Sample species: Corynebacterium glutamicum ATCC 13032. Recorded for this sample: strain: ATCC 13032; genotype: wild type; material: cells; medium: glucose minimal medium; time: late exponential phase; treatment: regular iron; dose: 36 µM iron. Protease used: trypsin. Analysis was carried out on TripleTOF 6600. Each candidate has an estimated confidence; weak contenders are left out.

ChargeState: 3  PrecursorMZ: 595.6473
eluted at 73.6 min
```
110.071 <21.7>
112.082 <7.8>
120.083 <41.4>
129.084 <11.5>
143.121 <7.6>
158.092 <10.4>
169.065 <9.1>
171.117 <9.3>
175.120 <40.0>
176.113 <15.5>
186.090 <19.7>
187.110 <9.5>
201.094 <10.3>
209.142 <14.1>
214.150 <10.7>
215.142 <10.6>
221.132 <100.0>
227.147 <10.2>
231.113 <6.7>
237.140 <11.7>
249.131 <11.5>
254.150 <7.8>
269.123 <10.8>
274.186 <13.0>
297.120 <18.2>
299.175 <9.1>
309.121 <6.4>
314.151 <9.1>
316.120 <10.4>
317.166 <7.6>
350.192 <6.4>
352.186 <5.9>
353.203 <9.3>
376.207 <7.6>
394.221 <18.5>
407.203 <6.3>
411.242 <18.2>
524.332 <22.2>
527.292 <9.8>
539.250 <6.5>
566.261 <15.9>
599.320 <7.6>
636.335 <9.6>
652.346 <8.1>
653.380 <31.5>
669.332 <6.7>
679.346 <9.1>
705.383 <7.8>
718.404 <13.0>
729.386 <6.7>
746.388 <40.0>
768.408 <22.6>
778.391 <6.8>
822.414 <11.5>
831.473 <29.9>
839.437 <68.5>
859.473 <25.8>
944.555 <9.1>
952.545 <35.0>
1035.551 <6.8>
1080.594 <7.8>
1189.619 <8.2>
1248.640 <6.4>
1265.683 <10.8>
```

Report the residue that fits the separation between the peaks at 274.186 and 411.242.
Here the gap is 137.056, a match for histidine (H) with its residue mass of 137.059.

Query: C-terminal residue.
Arginine, R.

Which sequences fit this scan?
TFTGIGQQIADEIHVR 99%

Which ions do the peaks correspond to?
175.120	y1
274.186	y2
411.242	y3
524.332	y4
653.380	y5
768.408	y6
839.437	y7
952.545	y8
1080.594	y9
1265.683	y11
718.404	y13++
407.203	b4
158.092	y1-NH3
129.084	y2-NH3++
394.221	y3-NH3
254.150	y4-NH3++
636.335	y5-NH3
822.414	y7-NH3
1248.640	y11-NH3
231.113	b2-H2O
221.132	a2
186.090	internal GQ
299.175	internal IGQ
314.151	internal GQQ
110.071	H immonium
120.083	F immonium

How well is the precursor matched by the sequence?
Computed m/z 595.6478, giving -0.9 ppm error.

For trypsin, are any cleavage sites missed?
Missed cleavages: none.